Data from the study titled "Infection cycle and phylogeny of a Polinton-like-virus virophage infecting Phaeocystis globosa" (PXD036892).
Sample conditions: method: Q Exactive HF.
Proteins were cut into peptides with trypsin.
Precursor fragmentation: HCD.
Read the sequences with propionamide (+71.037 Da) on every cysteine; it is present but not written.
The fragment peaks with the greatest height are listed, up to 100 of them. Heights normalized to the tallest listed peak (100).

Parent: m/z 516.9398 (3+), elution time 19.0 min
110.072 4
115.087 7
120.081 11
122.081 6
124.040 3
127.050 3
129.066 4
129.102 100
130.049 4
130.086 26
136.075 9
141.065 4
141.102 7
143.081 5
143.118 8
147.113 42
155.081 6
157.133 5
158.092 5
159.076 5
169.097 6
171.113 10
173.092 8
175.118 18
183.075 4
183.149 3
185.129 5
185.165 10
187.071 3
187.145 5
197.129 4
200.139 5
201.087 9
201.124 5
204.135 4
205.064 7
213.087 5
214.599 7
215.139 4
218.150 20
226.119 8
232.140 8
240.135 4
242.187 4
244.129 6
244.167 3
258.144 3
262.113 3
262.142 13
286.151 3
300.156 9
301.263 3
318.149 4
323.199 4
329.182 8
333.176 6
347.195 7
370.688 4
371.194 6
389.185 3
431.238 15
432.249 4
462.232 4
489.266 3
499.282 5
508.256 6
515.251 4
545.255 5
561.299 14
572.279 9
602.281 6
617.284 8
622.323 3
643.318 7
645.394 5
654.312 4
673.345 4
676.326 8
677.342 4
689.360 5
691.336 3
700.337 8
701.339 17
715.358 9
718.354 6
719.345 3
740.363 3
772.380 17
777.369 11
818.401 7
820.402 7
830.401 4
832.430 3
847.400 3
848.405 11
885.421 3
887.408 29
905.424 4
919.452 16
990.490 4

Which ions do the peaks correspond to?
y1	147.113
y3	432.249
y4	561.299
y5	676.326
y6	777.369
y6++	389.185
y7	848.405
y8	919.452
y9	990.490
y12++	654.312
y13++	718.354
b2	242.187
y1-H2O	129.102
y1-NH3	130.086
y2-H2O	258.144
y7-H2O	830.401
y11-NH3++	617.284
b3-H2O++	141.102
int. AAT-H2O	226.119
int. AAT	244.129
int. GM(ox)L	318.149

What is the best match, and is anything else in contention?
LKGM(ox)LAAATDEREK
Confidence in the match: near certain, 99%
Alternative assignments: n/a

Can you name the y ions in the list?
y1, y3, y4, y5, y6, y7, y8, y9, y12 and y13.

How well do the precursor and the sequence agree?
Error -0.1 ppm vs. calculated m/z 516.9399.

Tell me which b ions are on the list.
b2.